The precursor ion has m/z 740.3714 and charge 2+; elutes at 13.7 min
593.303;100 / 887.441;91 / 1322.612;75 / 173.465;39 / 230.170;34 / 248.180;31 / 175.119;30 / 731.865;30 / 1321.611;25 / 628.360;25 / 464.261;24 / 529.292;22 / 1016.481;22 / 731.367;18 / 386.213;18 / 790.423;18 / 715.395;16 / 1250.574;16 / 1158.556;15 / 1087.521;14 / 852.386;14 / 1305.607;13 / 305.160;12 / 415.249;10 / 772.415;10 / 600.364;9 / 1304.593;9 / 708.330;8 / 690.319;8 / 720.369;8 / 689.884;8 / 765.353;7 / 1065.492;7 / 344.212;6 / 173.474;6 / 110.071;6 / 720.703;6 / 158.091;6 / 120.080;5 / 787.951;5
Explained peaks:
- imm(F), 120.08
- y1-NH3, 158.09
- y1, 175.12
- tag ion, 230.17
- y2-NH3, 305.16
- b2, 344.21
- b3, 415.25
- y4, 464.26
- b4, 529.29
- y5, 593.30
- a5, 600.36
- b5, 628.36
- y6-H2O, 690.32
- y6, 708.33
- b6, 715.40
- precursor-H2O^2, 731.37
- precursor-NH3^2, 731.87
- y7, 765.35
- b7, 772.42
- y8, 852.39
- b8, 887.44
- b9, 1016.48
- y10, 1065.49
- b10, 1087.52
- b11, 1158.56
Top hit: [TMT6plex]-GGANVSGN[Deamidated]EAAFR
Est. probability: 0.99
Modifications: a TMT 6/10/11-plex tag on the N-terminus and deamidation on N8; Molecular formula: C59[13C]4H99N18[15N]O22; Monoisotopic mass: 1478.7317 Da; Precursor error: -2.3 ppm; Protein match: Hyaluronan/mRNA-binding protein domain-containing protein (CTHT_0022330, G0S428); Position in protein: 54-66; Species: Chaetomium thermophilum

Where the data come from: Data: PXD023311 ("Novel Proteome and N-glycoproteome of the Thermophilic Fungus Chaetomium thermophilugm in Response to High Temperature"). The sample analysed here came from Thermochaetoides thermophila. Experimental condition: strain: CGMCC 3.17990; material: mycelium; medium: CCM medium; time: 3 days growth; temperature: 30, 50 and 55 °C mixed in one TMT set; fraction: 6. The sample was digested using trypsin. Instrument and fragmentation method: Q Exactive Plus, HCD.